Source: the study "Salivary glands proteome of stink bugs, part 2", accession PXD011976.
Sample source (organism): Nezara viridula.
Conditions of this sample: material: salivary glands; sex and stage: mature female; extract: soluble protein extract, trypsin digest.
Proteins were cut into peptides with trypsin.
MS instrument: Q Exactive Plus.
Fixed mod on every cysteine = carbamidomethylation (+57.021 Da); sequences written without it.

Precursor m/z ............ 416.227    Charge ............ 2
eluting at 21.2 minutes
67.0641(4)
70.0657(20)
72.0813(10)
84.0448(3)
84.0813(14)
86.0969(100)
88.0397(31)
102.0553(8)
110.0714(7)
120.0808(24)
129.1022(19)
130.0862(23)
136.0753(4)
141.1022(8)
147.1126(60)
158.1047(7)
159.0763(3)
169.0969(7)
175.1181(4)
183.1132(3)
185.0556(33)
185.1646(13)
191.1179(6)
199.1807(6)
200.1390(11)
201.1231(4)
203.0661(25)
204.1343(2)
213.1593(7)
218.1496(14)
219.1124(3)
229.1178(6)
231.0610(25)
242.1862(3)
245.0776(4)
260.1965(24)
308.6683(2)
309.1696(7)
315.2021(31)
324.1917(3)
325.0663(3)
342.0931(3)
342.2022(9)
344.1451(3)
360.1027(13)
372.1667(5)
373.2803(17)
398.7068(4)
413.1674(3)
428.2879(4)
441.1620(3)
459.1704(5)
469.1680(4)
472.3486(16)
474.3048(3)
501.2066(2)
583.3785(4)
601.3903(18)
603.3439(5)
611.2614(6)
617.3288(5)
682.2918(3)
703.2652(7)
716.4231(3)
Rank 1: DDEVLIK (confidence 0.65); alternatively DDEVLLK (confidence 0.35)
These differ only by I and L, which have the same mass.
Matched peaks, taking the likeliest candidate:
72.0813,immonium V
84.0448,immonium E-H2O
84.0813,immonium K-NH3
86.0969,immonium L/I
88.0397,a1
102.0553,immonium E
129.1022,y1-H2O
130.0862,y1-NH3
147.1126,y1
185.1646,VL-CO internal
201.1231,EV-CO internal
203.0661,a2
213.1593,VL internal
229.1178,EV internal
231.0610,b2
242.1862,y2-H2O
245.0776,DE internal
260.1965,y2
324.1917,EVL-H2O internal
342.0931,b3-H2O
342.2022,EVL internal
344.1451,DEV internal
360.1027,b3
373.2803,y3
441.1620,b4-H2O
459.1704,b4
472.3486,y4
583.3785,y5-H2O
601.3903,y5
716.4231,y6
Further peaks fit a co-eluting peptide: AYHESDLLPAK/3 at m/z 415.22, with y2 218.1496, y3 315.2021, b3 372.1667, y4 428.2879, b4 501.2066, b6 703.2652